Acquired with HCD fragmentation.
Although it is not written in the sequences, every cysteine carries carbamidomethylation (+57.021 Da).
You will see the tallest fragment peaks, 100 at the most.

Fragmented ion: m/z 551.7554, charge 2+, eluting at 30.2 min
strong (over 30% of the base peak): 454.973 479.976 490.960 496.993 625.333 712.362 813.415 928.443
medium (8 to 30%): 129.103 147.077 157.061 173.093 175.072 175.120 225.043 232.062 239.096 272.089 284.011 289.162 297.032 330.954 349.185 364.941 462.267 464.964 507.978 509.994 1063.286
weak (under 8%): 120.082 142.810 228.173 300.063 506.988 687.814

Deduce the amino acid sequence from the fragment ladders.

A neutral mass of 1101.496 Da follows from the precursor at m/z 551.7554 with charge 2+.

y series, read from the C-terminus, beginning at water plus a proton (19.018):
y1 175.120: +156.102 = R
y3 349.185: +174.065 = a mass that would fit S + S
y4 462.267: +113.082 = L/I
y5 625.333: +163.066 = Y
y6 712.362: +87.029 = S
y7 813.415: +101.053 = T
y8 928.443: +115.028 = D
Difference between MH+ and the last y ion: 174.06 = a mass that would fit S + S

These singly charged ions give only part of the sequence: [174.06 Da]DTSYL[174.065 Da]R. L is written for L/I.

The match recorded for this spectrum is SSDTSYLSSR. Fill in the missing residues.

174.06 = SS (calculated 174.064)
174.065 = SS (calculated 174.064)
The whole peptide comes to 1101.494 Da, against 1101.496 measured.

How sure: confident
Peak labels:
147.077  a2
157.061  b2-H2O
175.072  b2
175.120  y1
272.089  b3-H2O
349.185  y3
462.267  y4
625.333  y5
712.362  y6
813.415  y7
928.443  y8